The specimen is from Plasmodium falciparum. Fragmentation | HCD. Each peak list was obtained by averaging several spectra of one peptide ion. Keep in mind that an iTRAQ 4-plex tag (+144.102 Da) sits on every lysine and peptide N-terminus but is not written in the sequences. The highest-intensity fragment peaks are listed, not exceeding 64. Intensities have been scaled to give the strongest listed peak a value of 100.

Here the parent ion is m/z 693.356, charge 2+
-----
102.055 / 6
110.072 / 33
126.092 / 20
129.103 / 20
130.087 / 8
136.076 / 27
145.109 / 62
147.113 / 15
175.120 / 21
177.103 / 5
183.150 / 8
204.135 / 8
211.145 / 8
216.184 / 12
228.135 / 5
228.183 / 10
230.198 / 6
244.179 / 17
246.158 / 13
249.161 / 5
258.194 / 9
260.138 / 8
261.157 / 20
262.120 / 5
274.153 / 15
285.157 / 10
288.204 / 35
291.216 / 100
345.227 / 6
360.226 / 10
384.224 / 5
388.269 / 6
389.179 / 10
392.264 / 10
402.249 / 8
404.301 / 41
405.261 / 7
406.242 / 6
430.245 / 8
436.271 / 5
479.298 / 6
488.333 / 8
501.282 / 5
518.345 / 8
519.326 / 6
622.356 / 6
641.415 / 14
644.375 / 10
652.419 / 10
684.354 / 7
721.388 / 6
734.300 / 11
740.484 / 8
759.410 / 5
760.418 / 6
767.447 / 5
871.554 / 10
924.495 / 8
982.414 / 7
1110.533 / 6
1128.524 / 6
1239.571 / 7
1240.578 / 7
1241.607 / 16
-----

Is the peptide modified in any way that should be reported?
No, there is none to report.

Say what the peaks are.
291.216 (y1 +K) | 404.301 (y2 +L) | 652.419 (y4 +TF) | 767.447 (y5 +D) | 384.224 (y5++) | 274.153 (b1 +E) | 389.179 (b2 +D) | 734.300 (b5 +TED) | 982.414 (b7 +TF) | 246.158 (a1) | 684.354 (prec-H2O++) | 102.055 (E immonium) | 145.109 (cleaved tag)

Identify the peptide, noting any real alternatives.
EDTEDTFLK
Confidence: firm, 99%

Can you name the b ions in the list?
b1, b2, b5 and b7.

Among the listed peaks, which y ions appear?
y1, y2, y4 and y5.